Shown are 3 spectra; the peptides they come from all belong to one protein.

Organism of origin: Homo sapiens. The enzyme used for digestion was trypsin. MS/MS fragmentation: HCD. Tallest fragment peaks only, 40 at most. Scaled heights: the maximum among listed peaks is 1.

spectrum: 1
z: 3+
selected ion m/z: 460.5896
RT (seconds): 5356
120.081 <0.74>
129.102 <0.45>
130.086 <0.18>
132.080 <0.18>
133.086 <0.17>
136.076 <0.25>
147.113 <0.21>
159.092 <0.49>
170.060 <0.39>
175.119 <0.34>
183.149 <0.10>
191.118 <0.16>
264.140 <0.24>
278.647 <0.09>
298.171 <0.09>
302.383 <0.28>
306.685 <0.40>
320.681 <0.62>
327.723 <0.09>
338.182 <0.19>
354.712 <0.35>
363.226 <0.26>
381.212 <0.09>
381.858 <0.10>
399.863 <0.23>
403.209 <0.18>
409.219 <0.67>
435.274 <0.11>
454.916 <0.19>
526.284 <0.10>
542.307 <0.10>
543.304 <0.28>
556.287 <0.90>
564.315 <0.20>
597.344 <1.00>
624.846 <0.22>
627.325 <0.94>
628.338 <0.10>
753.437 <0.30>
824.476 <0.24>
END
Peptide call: WSRLPLAFAYR
Conf.: 99%
Fragment assignments: 120.081 immonium F, 136.076 immonium Y, 159.092 immonium W, 175.119 y1, 278.647 y4++, 320.681 b5++, 338.182 y2, 409.219 y3, 454.916 parent-NH3+++, 543.304 b4, 556.287 y4, 597.344 y10++, 627.325 y5, 753.437 b6, 824.476 b7

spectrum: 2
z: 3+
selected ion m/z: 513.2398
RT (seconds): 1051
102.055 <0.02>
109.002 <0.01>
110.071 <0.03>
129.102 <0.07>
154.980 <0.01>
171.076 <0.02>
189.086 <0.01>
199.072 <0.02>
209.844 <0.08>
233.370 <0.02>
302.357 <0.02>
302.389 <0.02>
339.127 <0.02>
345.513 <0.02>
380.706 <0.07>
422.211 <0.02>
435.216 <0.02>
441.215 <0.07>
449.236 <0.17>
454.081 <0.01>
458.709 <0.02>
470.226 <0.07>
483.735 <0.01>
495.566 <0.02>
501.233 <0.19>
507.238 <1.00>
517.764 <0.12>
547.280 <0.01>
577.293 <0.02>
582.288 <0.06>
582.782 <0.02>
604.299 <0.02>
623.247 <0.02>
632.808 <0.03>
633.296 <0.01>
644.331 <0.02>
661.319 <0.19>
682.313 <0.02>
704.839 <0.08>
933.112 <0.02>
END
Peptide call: ESGTEHHRGPSTSR
Conf.: 99%
Fragment assignments: 102.055 a1, 110.071 immonium H, 189.086 a2, 199.072 b2-H2O, 380.706 y7++, 422.211 y11+++, 441.215 y12+++, 449.236 y8++, 458.709 b8-H2O++, 470.226 y13+++, 507.238 parent-H2O+++, 517.764 y9++, 547.280 y5, 582.288 y10++, 604.299 y6, 623.247 b6-H2O, 632.808 y11++, 661.319 y12++, 682.313 b13++, 704.839 y13++

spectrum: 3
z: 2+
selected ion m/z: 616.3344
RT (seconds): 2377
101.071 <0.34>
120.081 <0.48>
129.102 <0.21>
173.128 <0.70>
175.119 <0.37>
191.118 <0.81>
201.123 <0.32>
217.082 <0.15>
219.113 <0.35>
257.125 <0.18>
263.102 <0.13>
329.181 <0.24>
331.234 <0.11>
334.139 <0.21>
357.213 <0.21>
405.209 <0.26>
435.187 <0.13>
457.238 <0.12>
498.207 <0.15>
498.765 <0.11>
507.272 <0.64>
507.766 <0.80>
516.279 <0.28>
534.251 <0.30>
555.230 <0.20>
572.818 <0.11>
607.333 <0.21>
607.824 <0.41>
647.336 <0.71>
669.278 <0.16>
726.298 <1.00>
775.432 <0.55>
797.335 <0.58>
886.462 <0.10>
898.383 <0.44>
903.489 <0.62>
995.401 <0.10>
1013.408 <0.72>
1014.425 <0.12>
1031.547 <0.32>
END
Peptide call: SLQQKLETER
Conf.: 99%
Fragment assignments: 101.071 immonium Q, 173.128 a2, 175.119 y1, 201.123 b2, 257.125 int QQ, 329.181 b3, 405.209 y3, 457.238 b4, 507.272 y8-H2O++, 507.766 y8-NH3++, 516.279 y8++, 534.251 y4, 572.818 y9++, 607.333 parent-H2O++, 607.824 parent-NH3++, 647.336 y5, 775.432 y6, 886.462 y7-NH3, 903.489 y7, 1031.547 y8

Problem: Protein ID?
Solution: Citron Rho-interacting kinase (CIT, O14578).